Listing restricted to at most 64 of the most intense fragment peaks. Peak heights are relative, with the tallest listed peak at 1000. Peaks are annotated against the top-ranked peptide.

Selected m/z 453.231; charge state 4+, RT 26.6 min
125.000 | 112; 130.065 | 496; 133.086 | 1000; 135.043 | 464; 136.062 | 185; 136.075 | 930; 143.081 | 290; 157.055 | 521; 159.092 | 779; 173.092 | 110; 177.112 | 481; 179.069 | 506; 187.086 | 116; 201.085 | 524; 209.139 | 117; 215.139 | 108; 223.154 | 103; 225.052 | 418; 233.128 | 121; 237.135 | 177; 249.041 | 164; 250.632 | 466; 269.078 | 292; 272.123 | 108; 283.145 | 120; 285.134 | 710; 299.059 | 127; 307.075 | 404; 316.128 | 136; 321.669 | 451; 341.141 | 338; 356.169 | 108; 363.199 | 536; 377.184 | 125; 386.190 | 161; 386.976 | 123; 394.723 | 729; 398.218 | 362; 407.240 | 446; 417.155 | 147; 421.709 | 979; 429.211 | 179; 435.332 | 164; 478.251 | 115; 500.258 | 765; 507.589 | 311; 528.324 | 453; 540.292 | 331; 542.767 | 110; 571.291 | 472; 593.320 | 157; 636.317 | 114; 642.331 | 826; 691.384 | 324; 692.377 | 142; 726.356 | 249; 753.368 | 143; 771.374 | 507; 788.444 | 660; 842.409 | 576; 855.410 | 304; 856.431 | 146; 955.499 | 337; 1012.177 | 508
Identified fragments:
- y3 +STR, 363.199
- y4 +H, 500.258
- y4^2, 250.632
- y5 +A, 571.291
- y6 +A, 642.331
- y6^2, 321.669
- y7 +E, 771.374
- y7^2, 386.190
- y8 +A, 842.409
- y8^2, 421.709
- y9 +I, 955.499
- y9^2, 478.251
- y10^2 +E, 542.767
- y13^3 +HLW, 507.589
- b2 +AA, 143.081
- b5 +FHL, 540.292
- b7 +WE, 855.410
- y7-H2O, 753.368
- y7-H2O^2, 377.184
- int. AEA, 272.123
- int. AFH, 356.169
- int. FHL, 398.218
- int. LWE, 429.211
- immonium W, 159.092
Best hit: AAFHLWEIAEAAHSTR (0.99)
PTMs: none; Calculated mass: 1808.8958 Da; Bond coverage: 11 of 15; Source protein: Citrate lyase beta chain/citryl-CoA lyase subunit (CCNA_03774, A0A0H3CCF9); Species: Caulobacter vibrioides; Order not fixed by the main ion series: H4-L5, S14-R16

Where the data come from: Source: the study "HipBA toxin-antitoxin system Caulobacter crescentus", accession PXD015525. Sample organism: Caulobacter vibrioides NA1000. Recorded for this sample: strain: NA1000; material: cells; genotype: wild type; time: exponential phase; medium: PYE; extract: SCX fraction, IMAC phosphopeptide enrichment. The enzyme used for digestion was trypsin. Tandem mass spectra were obtained on Q Exactive by means of HCD fragmentation.